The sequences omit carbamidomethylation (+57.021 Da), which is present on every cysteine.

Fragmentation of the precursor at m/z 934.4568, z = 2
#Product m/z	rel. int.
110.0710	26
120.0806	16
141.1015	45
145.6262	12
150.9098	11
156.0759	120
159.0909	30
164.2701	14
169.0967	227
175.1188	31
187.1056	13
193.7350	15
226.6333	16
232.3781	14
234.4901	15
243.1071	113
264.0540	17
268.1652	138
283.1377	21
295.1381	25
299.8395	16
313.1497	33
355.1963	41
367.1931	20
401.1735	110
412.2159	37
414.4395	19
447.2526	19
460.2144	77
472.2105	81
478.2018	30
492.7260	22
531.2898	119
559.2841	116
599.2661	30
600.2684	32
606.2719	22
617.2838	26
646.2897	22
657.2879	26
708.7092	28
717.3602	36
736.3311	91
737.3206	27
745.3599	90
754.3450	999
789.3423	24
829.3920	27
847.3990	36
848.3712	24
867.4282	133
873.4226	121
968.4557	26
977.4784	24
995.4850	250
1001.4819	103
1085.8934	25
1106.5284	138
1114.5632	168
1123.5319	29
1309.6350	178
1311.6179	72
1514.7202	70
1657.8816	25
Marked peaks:
m/z 754.3450: y8
m/z 995.4850: y11
m/z 169.0967: b2
m/z 1309.6350: y13
m/z 1114.5632: b11
m/z 1106.5284: y12-NH3
m/z 268.1652: b3
m/z 867.4282: y9
m/z 873.4226: b8
m/z 156.0759: y1
m/z 531.2898: a6
m/z 559.2841: b6
m/z 243.1071: y2
m/z 401.1735: y4
m/z 1001.4819: b10
m/z 736.3311: y8-H2O
m/z 745.3599: b7
m/z 472.2105: y5
m/z 141.1015: a2
m/z 355.1963: b4
m/z 412.2159: b5
m/z 600.2684: y6
m/z 159.0909: Imm-W
m/z 1123.5319: y12
m/z 737.3206: y8-NH3
m/z 110.0710: Imm-H
m/z 657.2879: y7
m/z 977.4784: y11-H2O
m/z 283.1377: internal PGQ
m/z 120.0806: Imm-F
m/z 187.1056: internal VS
Rank 1: PAVSGFWQGALPGQAGTSH
Posterior probability: 99%
Mods: none
Formula: C84H122N24O25
Intensity explained: 80%
Backbone bonds with an ion: 15 of 18
Protein match: Transcriptional enhancer factor TEF-3 (TEAD4, Q15561)
Taxon: Homo sapiens
Precursor neutral mass: 1866.899 Da
Residues the ladder does not order: P1-A2, G9-A10, G16-T17

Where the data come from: Species: Homo sapiens. MS/MS fragmentation: HCD.